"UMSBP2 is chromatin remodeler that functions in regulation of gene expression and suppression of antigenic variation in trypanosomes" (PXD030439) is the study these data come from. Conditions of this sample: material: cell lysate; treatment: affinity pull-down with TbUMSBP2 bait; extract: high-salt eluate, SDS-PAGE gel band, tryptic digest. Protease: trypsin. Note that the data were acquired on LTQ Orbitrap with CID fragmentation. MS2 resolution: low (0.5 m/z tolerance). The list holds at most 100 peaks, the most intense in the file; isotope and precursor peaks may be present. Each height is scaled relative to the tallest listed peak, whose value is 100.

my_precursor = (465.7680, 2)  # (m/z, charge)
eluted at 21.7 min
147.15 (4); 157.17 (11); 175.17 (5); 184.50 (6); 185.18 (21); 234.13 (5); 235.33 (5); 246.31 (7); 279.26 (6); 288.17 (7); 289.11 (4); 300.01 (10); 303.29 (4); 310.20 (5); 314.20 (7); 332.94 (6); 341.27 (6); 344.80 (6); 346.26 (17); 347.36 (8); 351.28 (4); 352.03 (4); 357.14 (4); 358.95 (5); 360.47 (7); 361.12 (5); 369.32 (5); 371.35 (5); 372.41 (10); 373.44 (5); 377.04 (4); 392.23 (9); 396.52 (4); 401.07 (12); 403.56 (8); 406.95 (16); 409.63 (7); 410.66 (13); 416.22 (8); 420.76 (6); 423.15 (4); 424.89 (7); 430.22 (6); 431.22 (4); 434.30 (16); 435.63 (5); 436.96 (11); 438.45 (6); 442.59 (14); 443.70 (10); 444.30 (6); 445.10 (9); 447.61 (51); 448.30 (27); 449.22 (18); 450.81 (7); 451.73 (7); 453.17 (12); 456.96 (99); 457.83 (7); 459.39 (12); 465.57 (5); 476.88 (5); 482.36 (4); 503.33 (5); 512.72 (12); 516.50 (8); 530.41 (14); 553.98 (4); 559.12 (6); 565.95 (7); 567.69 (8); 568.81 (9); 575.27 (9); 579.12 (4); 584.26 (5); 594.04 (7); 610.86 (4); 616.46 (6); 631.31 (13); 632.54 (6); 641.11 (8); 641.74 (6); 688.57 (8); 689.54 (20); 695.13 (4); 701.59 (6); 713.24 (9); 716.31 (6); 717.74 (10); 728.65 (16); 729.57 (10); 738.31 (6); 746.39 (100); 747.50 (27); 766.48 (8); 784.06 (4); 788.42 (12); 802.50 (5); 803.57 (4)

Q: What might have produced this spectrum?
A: AIDTALGAAK
Confidence: 99%

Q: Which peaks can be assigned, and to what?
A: 147.15 = y_1, 346.26 = y_4, 459.39 = y_5, 530.41 = y_6, 631.31 = y_7, 746.39 = y_8, 185.18 = b_2, 300.01 = b_3, 401.07 = b_4, 713.24 = b_8, 766.48 = b_9-H2O, 157.17 = a_2, 456.96 = parent-H2O²⁺, 747.50 = y_8+i

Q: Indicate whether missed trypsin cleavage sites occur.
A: None.

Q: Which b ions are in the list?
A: b2, b3, b4 and b8.

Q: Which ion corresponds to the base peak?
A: It is y_8 at m/z 746.39: the last 8 residues (DTALGAAK), charge 1+.